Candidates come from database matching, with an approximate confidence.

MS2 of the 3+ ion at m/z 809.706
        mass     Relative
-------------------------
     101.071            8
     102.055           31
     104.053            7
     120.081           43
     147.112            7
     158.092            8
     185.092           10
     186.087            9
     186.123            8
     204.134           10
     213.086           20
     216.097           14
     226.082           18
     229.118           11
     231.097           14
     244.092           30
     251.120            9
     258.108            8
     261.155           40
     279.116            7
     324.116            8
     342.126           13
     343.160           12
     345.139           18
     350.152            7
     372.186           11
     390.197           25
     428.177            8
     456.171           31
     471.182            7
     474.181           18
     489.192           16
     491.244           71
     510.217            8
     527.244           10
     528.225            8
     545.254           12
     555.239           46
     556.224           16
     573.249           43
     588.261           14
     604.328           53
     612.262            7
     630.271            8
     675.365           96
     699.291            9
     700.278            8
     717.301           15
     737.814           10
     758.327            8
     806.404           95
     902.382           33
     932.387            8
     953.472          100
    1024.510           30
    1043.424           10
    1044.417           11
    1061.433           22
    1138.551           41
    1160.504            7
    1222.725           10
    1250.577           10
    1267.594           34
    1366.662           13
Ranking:
1) ETENVGSSQEVENAFMALTEGGK - 0.99
Modified residues: none
Theoretical neutral mass: 2426.0907 Da
Bond coverage: 19 of 22
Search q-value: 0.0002
Measured neutral mass: 2426.096 Da
Interpreted peaks: immonium Q 101.071, a(1) 102.055, immonium M 104.053, immonium F 120.081, y(1) 147.112, NA-CO internal 158.092, NA internal 186.087, y(2)-H2O 186.123, y(2) 204.134, b(2)-H2O 213.086, SQ internal 216.097, EN-H2O internal 226.082, EV internal 229.118, b(2) 231.097, EN internal 244.092, FM-CO internal 251.120, QE internal 258.108, y(3) 261.155, FM internal 279.116, b(3)-H2O 342.126, ENV internal 343.160, TEN internal 345.139, AFM internal 350.152, y(4)-H2O 372.186, y(4) 390.197, b(4)-H2O 456.171, b(4) 474.181, y(5) 491.244, a(5) 545.254, b(5)-H2O 555.239, b(5)-NH3 556.224, b(5) 573.249, y(6) 604.328, b(6)-H2O 612.262, b(6) 630.271, y(7) 675.365, b(7)-H2O 699.291, b(7)-NH3 700.278, b(7) 717.301, y(8) 806.404, b(9) 932.387, y(9) 953.472, y(10) 1024.510, b(10)-H2O 1043.424, b(10)-NH3 1044.417, b(10) 1061.433, y(11) 1138.551, b(11) 1160.504, y(12)-NH3 1250.577, y(12) 1267.594, y(13) 1366.662

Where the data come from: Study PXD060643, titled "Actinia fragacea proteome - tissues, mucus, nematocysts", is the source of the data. Organism: Actinia fragacea. Conditions of this sample: material: nematocysts; extract: SDT buffer protein extract, trypsin digest. The digestion used trypsin. Instrument: Q Exactive HF.